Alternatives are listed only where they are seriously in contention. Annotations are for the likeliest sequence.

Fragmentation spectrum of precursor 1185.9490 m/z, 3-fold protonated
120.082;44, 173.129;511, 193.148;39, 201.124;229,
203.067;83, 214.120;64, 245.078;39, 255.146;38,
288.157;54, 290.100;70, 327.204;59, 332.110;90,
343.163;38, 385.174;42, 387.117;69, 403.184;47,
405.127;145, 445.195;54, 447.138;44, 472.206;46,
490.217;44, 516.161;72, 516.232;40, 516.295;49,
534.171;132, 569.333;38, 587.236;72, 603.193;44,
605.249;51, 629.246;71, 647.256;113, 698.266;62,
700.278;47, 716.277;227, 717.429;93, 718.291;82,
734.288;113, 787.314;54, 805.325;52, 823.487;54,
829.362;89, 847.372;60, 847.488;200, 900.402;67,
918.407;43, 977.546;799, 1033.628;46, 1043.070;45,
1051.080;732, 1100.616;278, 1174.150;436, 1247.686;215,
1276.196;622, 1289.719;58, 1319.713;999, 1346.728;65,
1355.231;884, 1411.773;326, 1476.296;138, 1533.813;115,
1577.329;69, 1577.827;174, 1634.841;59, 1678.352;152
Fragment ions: 516.30 -> y(4) | 823.49 -> y(7) +PPI | 1033.63 -> y(9) +PL | 717.43 -> y(12)(2+) +PFR | 847.49 -> y(14)(2+) +PY | 977.55 -> y(16)(2+) +PY | 1051.08 -> y(17)(2+) +F | 1100.62 -> y(18)(2+) +V | 1174.15 -> y(19)(2+) +F | 1247.69 -> y(20)(2+) +F | 1276.20 -> y(21)(2+) +G | 1319.71 -> y(22)(2+) +S | 1355.23 -> y(23)(2+) +A | 1411.77 -> y(24)(2+) +L | 1476.30 -> y(25)(2+) +E | 1533.81 -> y(26)(2+) +D | 1577.33 -> y(27)(2+) +S | 1634.84 -> y(28)(2+) +D | 1678.35 -> y(29)(2+) +S | 201.12 -> b(2) +SI | 288.16 -> b(3) +S | 403.18 -> b(4) +D | 490.22 -> b(5) +S | 605.25 -> b(6) +D | 734.29 -> b(7) +E | 847.37 -> b(8) +L | 918.41 -> b(9) +A | 255.15 -> y(2)-17 | 1346.73 -> y(23)-17(2+) | 385.17 -> b(4)-18 | 472.21 -> b(5)-18 | 587.24 -> b(6)-18 | 716.28 -> b(7)-18 | 829.36 -> b(8)-18 | 900.40 -> b(9)-18 | 173.13 -> a(2) | 203.07 -> int. SD | 245.08 -> int. DE | 290.10 -> int. SDS | 332.11 -> int. SDE | 405.13 -> int. SDSD | 445.20 -> int. SDEL | 447.14 -> int. DSDE | 120.08 -> immonium F | 1577.83 -> y(27)(2+) 13C
Peptide call: SISDSDELASGFFVFPYPYPFRPLPPIPFPR - 99%
Modified residues: none | Theoretical neutral mass: 3554.7915 Da | Error: +9.5 ppm | Share of listed intensity explained: 88% | Cleavages seen: 19 of 30 | Source protein: Follicular dendritic cell secreted peptide (FDCSP, Q8NFU4) | Taxon: Homo sapiens

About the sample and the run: Sample: Homo sapiens. Recorded for this sample: material: saliva; clinical group: healthy. The protease here was trypsin. Peptide fragmentation: HCD.